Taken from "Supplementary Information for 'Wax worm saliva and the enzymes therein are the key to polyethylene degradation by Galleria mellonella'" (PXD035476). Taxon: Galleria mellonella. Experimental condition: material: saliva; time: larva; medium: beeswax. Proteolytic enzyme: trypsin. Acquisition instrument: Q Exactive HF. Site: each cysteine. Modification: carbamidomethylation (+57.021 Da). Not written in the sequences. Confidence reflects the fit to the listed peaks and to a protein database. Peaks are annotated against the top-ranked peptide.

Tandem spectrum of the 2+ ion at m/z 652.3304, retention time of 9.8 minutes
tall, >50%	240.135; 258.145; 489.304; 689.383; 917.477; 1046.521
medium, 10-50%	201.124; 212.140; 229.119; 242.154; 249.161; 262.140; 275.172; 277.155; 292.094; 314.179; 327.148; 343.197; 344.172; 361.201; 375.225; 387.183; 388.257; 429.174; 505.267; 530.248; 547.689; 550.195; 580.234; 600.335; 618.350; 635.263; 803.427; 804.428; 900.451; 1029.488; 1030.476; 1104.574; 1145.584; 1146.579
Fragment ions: y2 +QK 275.172, y3 +L 388.257, y4 +T 489.304, y5 +E 618.350, y6 +A 689.383, y7 +N 803.427, y8 +N 917.477, y9 +E 1046.521, y10 +V 1145.584, b3 +GTV 258.145, b4 +E 387.183, b10 1029.488, y5-H2O 600.335, y8-NH3 900.451, b3-H2O 240.135, int(TV) 201.124, int(VE) 229.119, int(TLQ) 343.197, int(ENNA) 429.174, y10+i 1146.579
What it could be:
- GTVENNAETLQK: 99%
Intensity explained: 66%
From protein: Serine protease snake-like (LOC113516519, A0ABM3N0V2)
Protein's organism: Galleria mellonella
Order not fixed by the main ion series: G1-T2, Q11-K12